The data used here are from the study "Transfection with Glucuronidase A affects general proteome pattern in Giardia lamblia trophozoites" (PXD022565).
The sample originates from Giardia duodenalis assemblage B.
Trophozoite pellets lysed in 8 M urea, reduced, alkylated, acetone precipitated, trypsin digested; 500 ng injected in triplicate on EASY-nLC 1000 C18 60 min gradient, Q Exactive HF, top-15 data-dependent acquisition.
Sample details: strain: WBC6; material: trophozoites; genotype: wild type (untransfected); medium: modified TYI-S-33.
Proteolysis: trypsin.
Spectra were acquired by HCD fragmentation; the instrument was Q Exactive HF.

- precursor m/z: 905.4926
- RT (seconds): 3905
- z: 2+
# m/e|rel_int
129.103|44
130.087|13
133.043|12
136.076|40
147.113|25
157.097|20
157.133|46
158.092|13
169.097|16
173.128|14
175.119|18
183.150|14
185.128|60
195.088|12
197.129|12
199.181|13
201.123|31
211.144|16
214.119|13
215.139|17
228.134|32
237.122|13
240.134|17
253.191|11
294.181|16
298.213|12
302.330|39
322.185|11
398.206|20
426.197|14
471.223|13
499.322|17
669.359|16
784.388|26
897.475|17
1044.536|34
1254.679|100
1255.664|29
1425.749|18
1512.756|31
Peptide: ALISGNPLFIDDLFFK (almost certain)
Mods: none | Monoisotopic mass: 1808.9713 Da | Error: -0.3 ppm | Protein: Uncharacterized protein (QR46_2221, A0A132NUP0) | Location: 1387-1402 | Species: Giardia duodenalis | Precursor neutral mass: 1808.971 Da
Fragment matches: {"y10": 1254.679, "b2": 185.128, "a2": 157.133, "y1-18": 129.103, "y8": 1044.536, "internal IS": 201.123, "y6": 784.388, "y1": 147.113, "y12": 1425.749, "y7": 897.475, "y2": 294.181, "internal PL": 211.144, "y5": 669.359, "internal PL-28": 183.150, "internal IS-28": 173.128, "y1-17": 130.087, "b3": 298.213}